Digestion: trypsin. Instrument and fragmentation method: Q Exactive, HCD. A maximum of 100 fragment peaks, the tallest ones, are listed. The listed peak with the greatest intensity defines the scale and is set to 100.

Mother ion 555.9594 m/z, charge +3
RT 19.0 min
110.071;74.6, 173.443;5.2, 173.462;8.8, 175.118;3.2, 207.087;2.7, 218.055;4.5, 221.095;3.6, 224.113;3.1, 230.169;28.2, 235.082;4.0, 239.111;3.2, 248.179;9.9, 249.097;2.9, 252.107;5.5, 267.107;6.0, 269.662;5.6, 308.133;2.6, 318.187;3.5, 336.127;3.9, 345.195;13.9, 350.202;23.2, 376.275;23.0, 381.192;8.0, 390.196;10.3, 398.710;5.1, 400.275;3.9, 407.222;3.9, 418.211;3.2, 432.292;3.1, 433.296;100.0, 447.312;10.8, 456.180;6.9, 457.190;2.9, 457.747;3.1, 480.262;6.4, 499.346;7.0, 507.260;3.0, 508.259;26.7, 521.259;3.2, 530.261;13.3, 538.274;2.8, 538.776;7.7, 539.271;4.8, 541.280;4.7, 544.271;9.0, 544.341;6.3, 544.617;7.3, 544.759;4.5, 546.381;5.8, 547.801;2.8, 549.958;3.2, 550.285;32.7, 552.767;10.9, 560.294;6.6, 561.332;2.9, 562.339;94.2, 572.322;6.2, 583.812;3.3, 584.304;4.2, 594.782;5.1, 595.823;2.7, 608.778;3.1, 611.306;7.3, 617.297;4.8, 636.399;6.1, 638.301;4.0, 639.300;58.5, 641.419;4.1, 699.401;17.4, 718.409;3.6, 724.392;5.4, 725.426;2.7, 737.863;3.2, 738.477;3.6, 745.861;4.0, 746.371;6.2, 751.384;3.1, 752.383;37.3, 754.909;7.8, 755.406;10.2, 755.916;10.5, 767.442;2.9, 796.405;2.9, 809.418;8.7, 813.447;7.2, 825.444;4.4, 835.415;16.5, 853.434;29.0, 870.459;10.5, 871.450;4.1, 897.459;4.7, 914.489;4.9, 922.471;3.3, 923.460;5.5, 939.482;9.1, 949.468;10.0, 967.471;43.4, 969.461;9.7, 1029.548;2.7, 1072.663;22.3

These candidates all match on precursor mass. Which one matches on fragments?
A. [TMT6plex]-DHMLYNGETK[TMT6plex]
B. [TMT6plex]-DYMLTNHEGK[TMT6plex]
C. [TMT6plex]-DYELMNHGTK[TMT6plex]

Result: B, [TMT6plex]-DYMLTNHEGK[TMT6plex]. Matching the b and y ions to the spectrum gives 2 for A, 17 for B and 3 for C.

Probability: 0.99
Explained peaks: 110.07 [immonium H], 224.11 [internal-NH-CO], 230.17 [intact tag], 239.11 [internal-HE-CO], 249.10 [internal-HE-H2O], 252.11 [internal-NH], 267.11 [internal-HE], 345.20 [b1], 350.20 [y4++], 376.28 [y1], 398.71 [y5-NH3++], 407.22 [y5++], 433.30 [y2], 457.75 [y6++], 480.26 [a2], 508.26 [b2], 549.96 [precursor-H2O+++], 550.29 [precursor-NH3+++], 552.77 [b7++], 562.34 [y3], 608.78 [b8-NH3++], 611.31 [a3], 617.30 [b8++], 639.30 [b3], 699.40 [y4], 724.39 [a4], 752.38 [b4], 796.41 [y5-NH3], 813.45 [y5], 835.42 [b5-H2O], 853.43 [b5], 897.46 [y6-NH3], 914.49 [y6], 939.48 [a6], 949.47 [b6-H2O], 967.47 [b6]